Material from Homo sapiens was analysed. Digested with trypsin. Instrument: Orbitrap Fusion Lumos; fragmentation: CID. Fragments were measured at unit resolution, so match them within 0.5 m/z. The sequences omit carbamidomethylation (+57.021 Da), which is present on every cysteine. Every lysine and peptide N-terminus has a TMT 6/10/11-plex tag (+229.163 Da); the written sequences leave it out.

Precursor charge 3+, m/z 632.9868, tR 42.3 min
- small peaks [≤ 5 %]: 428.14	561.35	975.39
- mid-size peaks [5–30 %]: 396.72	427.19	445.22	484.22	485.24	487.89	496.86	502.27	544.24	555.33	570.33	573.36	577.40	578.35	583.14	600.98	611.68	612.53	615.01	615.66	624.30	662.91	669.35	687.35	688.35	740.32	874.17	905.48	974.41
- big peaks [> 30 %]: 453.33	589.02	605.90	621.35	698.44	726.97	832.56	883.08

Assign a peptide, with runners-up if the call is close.
1. HTGPGILSM(ox)ANAGPNTN - confident

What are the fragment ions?
698.44 b12^2+, 883.08 b16^2+, 726.97 b13^2+, 605.90 b10^2+, 453.33 b7^2+, 832.56 b15^2+, 662.91 b11^2+, 396.72 b6^2+, 484.22 y5-H2O, 570.33 b9^2+, 502.27 y5, 487.89 b8-H2O^2+ or y10-H2O^2+, 687.35 y7, 573.36 y6, 445.22 y4, 496.86 b8^2+, 669.35 y7-H2O, 874.17 b16-H2O^2+, 740.32 y8-H2O, 555.33 y6-H2O, 427.19 y4-H2O, 561.35 b9-H2O^2+

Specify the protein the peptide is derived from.
Peptidyl-prolyl cis-trans isomerase A (PPIA, P62937), residues 92 to 108.

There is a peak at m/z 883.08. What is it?
The peak at m/z 883.08 comes from b16^2+, that is, the first 16 residues (HTGPGILSMANAGPNT), charge 2+.

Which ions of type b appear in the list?
b6, b7, b8, b9, b10, b11, b12, b13, b15 and b16.